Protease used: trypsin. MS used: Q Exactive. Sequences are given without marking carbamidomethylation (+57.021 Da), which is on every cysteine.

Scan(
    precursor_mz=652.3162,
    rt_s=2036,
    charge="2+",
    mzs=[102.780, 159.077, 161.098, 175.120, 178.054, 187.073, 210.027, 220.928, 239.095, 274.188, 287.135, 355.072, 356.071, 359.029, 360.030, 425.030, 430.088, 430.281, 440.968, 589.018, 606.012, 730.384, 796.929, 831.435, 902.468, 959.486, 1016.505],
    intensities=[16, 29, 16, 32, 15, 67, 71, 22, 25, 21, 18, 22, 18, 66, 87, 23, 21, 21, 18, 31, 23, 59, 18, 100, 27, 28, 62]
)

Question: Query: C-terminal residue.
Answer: Arginine, symbol R.

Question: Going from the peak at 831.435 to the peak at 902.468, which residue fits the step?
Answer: The gap comes to 71.033. The residue that fits is alanine (A), residue mass 71.037.

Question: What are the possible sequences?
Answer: GETGGATDNAGVVR
Certainty: confident

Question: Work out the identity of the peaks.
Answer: [(175.120, "y1"), (274.188, "y2"), (430.281, "y4"), (730.384, "y7"), (831.435, "y8"), (902.468, "y9"), (959.486, "y10"), (1016.505, "y11"), (187.073, "b2"), (159.077, "a2"), (287.135, "internal TGGA")]